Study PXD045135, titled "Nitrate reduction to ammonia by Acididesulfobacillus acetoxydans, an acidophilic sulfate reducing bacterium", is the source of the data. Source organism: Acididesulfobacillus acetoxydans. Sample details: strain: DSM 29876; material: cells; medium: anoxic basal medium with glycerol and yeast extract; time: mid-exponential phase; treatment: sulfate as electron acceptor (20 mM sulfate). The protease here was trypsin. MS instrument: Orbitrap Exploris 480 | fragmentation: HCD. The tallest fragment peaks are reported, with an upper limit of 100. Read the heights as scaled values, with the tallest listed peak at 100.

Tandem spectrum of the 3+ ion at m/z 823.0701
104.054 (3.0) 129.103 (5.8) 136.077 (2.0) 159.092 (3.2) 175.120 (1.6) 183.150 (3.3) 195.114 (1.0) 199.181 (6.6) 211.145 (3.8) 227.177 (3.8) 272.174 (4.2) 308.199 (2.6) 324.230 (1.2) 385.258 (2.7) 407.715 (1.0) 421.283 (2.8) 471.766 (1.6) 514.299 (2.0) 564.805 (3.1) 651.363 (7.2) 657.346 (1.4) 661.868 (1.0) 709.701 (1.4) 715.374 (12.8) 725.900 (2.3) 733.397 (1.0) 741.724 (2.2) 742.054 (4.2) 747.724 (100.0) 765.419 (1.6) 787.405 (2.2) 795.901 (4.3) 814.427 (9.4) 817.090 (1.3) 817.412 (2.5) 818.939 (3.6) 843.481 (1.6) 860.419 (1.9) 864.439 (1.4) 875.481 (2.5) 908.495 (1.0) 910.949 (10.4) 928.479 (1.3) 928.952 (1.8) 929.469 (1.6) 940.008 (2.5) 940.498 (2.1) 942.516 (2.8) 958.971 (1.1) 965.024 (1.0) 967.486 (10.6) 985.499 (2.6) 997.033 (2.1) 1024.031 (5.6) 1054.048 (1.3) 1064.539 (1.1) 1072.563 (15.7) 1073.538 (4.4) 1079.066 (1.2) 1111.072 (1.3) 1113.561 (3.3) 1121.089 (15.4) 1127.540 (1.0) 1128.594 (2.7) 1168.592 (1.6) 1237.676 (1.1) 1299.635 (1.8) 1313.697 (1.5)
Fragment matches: 175.120 [y1 +R], 661.868 [y10^2], 725.900 [y11^2 +Q], 818.939 [y12^2 +W], 875.481 [y13^2 +L], 940.008 [y14^2 +E], 997.033 [y15^2 +N], 1054.048 [y16^2 +N], 1111.072 [y17^2 +N], 1168.592 [y18^2 +D], 843.481 [y13-64^2], 965.024 [y15-64^2], 1079.066 [y17-64^2], 104.054 [Imm-M], 159.092 [Imm-W]
Peptide call: MDNNNELWQVRLDKIEM[Oxidation]FR
Confidence: 90%
Molecular formula: C106H167N31O33S2 | Calculated monoisotopic mass: 2466.1784 Da | Share of listed intensity explained: 9% | Cleavages seen: 10 of 18 | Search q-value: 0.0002 | Protein: Lysine--tRNA ligase (lysS, A0A8S0W1U6) | Location: 1-19 | Taxon: Acididesulfobacillus acetoxydans | Observed mass: 2466.188 Da | Stretches of unproven order: V10-F18
Probably co-isolated: LLPPIITENYGQWKYHEIPR, 3+, precursor 823.11. Ions: 227.177 [b2], 272.174 [y2], 324.230 [b3], 385.258 [y3], 421.283 [b4], 514.299 [y4], 651.363 [y5], 814.427 [y6], 942.516 [y7]